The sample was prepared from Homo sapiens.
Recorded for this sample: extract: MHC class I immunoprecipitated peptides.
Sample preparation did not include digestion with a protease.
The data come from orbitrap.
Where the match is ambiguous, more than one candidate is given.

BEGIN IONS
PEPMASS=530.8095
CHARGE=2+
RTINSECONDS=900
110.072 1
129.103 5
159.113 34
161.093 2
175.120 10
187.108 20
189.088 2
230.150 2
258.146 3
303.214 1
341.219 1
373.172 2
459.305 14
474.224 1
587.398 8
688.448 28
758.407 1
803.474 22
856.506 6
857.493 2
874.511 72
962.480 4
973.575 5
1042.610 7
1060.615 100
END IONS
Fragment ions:
175.120  y1 +R
303.214  y2 +K
459.305  y4 +GV
587.398  y5 +K
688.448  y6 +T
803.474  y7 +D
874.511  y8 +A
973.575  y9 +V
187.108  b2 +SV
258.146  b3 +A
373.172  b4 +D
474.224  b5 +T
758.407  b8 +KGV
856.506  y8-H2O
857.493  y8-NH3
159.113  a2
230.150  a3
1060.615  parent
Call: SVADTKGVKR, 0.99
Modified residues: none | Share of listed intensity explained: 94% | Bonds covered: 8 of 9 | From protein: Low-density lipoprotein receptor (LDLR, P01130) | Taxon: Homo sapiens | Measured neutral mass: 1059.604 Da